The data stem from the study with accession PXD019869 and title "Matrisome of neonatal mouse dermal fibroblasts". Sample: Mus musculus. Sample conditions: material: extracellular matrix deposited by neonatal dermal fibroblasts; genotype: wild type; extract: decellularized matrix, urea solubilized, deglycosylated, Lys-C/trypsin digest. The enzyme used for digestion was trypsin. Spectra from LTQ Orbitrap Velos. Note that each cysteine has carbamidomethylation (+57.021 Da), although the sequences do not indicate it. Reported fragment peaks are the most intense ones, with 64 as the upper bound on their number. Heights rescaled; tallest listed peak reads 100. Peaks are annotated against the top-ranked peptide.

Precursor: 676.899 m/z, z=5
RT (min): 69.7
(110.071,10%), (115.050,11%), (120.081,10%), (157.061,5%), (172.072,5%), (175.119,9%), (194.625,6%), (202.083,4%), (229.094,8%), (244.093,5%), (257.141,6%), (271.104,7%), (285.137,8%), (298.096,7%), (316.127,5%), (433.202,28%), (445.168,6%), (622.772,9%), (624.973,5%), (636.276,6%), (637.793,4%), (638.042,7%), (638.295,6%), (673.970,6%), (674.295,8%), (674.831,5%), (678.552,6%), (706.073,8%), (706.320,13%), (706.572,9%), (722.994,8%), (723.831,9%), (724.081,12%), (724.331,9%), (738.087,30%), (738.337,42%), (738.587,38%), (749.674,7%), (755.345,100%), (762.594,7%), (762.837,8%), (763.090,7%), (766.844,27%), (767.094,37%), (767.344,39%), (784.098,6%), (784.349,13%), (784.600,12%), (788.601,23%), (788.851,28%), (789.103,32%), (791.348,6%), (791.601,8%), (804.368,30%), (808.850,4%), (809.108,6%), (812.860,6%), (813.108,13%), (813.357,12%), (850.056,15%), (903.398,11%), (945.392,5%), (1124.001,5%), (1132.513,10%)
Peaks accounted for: 110.071 is immonium H, 115.050 is b2, 120.081 is immonium F, 175.119 is y1, 194.625 is y3++, 229.094 is b3, 316.127 is b4, 433.202 is y7++, 445.168 is internal CHF, 622.772 is y10++, 636.276 is y15+++, 722.994 is y17+++, 755.345 is y18+++, 804.368 is y19+++, 850.056 is y20+++, 903.398 is y21+++, 945.392 is y15-NH3++, 1124.001 is y18-NH3++, 1132.513 is y18++
Proposed sequence: GGNSNGALCHFPFLYNNRN(deam)YTDCTSEGRR picked at isotope +2 [long shot]; GGNSNGALCHFPFLYNN(deam)RNYTDCTSEGRR picked at isotope +2 [long shot]; GGNSN(deam)GALCHFPFLYNNRNYTDCTSEGRR picked at isotope +2 [long shot]; GGNSNGALCHFPFLYN(deam)NRNYTDCTSEGRR picked at isotope +2 [long shot]
Neutral mass: 3379.459 Da (M+2 peak)